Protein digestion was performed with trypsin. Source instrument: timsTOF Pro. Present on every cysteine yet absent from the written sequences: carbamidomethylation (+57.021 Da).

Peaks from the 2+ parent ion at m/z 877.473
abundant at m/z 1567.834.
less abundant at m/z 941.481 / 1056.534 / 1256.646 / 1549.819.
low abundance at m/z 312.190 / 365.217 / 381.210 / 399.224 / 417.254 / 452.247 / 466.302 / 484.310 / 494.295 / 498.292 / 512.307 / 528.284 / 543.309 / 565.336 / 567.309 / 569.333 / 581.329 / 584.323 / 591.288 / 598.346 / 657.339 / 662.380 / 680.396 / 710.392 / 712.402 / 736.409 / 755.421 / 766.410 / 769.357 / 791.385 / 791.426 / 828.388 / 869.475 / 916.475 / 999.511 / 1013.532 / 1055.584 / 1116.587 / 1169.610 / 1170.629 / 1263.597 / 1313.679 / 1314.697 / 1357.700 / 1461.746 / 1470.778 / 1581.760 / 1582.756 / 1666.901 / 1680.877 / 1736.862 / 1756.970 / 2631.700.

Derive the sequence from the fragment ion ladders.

Precursor (2+) at m/z 877.473: neutral mass 1752.931 Da.

y-ion ladder, read starting at the C-terminus, from H2O plus a proton (19.018):
y 365.217: +346.199 = residues not identified by this step
y 452.247: +87.030 = S
y 565.336: +113.089 = L/I
y 712.402: +147.066 = F
y 999.511: +287.109 = maybe T + W; order not shown
y 1056.534: +57.023 = G
y 1169.610: +113.076 = L/I
y 1256.646: +87.036 = S
y 1357.700: +101.054 = T
y 1470.778: +113.078 = L/I
y 1567.834: +97.056 = P
y 1666.901: +99.067 = V
From: last y ion; to: whole peptide (MH+); difference: 87.04 = S

b-ion series, N-terminus onward, starting at 1.007 (a proton):
b 498.292: +497.285 = residues not identified by this step
b 755.421: +257.129 = maybe A + W, or E + K, or R + T; order not shown

The steps fix SVPLTSLG[287.109 Da]FLS[346.199 Da], where a mass stands for residues that they leave open. L is written for L/I.

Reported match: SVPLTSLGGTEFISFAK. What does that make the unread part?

GTE accounts for the 287.109 gap (calc. 287.112).
FAK accounts for the 346.199 gap (calc. 346.200).
Calculated mass 1752.930 Da; observed 1752.931 Da.

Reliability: confident, 99%
Peak identities:
312.190  int(PLT)
365.217  y3
399.224  int(PLTS)
452.247  y4
498.292  b5
512.307  int(PLTSL)
565.336  y5
567.309  b6-H2O
680.396  b7-H2O
712.402  y6
755.421  b8
999.511  y9
1056.534  y10
1169.610  y11
1256.646  y12
1357.700  y13
1470.778  y14
1549.819  y15-H2O
1567.834  y15
1666.901  y16